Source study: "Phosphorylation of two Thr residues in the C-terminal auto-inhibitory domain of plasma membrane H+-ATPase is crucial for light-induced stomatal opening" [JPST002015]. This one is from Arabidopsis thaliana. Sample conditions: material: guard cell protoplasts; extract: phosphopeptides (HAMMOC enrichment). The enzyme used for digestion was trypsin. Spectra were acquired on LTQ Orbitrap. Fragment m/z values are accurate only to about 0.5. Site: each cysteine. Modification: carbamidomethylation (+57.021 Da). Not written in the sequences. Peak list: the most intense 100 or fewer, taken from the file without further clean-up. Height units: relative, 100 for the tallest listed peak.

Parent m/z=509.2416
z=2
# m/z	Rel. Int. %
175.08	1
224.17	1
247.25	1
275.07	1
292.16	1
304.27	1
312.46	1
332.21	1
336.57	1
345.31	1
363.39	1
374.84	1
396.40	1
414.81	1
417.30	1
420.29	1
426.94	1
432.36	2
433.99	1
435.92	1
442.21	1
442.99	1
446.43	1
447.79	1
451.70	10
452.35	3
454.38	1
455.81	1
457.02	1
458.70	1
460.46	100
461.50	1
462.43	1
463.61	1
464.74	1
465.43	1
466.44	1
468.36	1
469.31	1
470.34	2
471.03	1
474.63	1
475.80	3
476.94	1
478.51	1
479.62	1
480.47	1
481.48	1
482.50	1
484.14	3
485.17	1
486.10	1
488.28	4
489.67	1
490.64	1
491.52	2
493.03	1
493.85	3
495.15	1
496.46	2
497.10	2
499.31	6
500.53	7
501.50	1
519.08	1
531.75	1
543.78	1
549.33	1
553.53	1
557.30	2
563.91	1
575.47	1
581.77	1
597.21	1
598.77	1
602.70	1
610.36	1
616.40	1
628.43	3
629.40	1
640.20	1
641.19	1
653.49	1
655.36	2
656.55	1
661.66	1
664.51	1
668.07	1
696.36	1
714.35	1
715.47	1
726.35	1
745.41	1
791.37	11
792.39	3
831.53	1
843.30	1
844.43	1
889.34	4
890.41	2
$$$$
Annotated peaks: 432.36 (b4-H3PO4), 460.46 (parent-H3PO4^2), 488.28 (y4), 500.53 (parent-H2O^2), 628.43 (y6-H3PO4), 629.40 (y6-H3PO4 iso1), 791.37 (y7-H3PO4), 792.39 (y7-H3PO4 iso1), 889.34 (y7), 890.41 (y7 iso1)
Possible peptides:
* KYAS[Phospho]AIER | 99%
Precursor error: -0.6 ppm; Share of listed intensity explained: 60%; Observed mass: 1016.469 Da; Residues the ladder does not order: Y2-S4, A5-R8